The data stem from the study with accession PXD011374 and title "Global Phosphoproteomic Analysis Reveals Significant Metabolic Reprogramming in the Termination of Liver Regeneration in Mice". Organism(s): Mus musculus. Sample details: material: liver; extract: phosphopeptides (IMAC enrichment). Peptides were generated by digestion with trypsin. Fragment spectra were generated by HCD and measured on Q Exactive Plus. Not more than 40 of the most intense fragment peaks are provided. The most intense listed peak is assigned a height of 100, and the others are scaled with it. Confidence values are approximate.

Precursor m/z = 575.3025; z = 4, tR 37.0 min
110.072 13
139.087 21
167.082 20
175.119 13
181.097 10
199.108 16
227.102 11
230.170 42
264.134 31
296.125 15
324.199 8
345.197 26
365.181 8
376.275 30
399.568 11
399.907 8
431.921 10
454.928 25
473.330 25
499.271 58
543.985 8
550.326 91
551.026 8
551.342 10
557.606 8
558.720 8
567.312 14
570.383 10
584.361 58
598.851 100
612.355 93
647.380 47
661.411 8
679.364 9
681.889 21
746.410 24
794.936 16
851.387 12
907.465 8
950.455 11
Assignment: (tmt)-DPGLPES(ph)PPPGQRPSTK(tmt) 99%
Mods: a TMT 6/10/11-plex tag on the N-terminus, phosphorylation on S7 and a TMT 6/10/11-plex tag on K17
Formula: C92[13C]8H163N24[15N]2O33P
Theoretical neutral mass: 2297.1823 Da
Precursor mass error: -0.6 ppm
Explained intensity: 69%
Bond coverage: 8 of 16
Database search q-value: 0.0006
Protein: Pro-interleukin-16 (Il16, O54824)
Residues: 911-927
Protein's organism: Mus musculus
Order not fixed by the main ion series: P2-G3, P5-S7, P10-R13, P14-T16
Labelled peaks:
110.072 13 ?
139.087 21 ?
167.082 20 ?
175.119 13 ?
181.097 10 ?
199.108 16 int PE-CO
227.102 11 int PE
230.170 42 intact tag
264.134 31 ?
296.125 15 ?
324.199 8 ?
345.197 26 b1+
365.181 8 ?
376.275 30 y1+
399.568 11 y9+++
399.907 8 ?
431.921 10 y10+++
454.928 25 ?
473.330 25 ?
499.271 58 b3+
543.985 8 ?
550.326 91 y8++
551.026 8 ?
551.342 10 ?
557.606 8 ?
558.720 8 ?
567.312 14 ?
570.383 10 ?
584.361 58 a4+
598.851 100 y9++
612.355 93 b4+
647.380 47 y10++
661.411 8 y4+
679.364 9 ?
681.889 21 y11-H3PO4++
746.410 24 y12-H3PO4++
794.936 16 y13-H3PO4++
851.387 12 ?
907.465 8 b7-H3PO4+
950.455 11 ?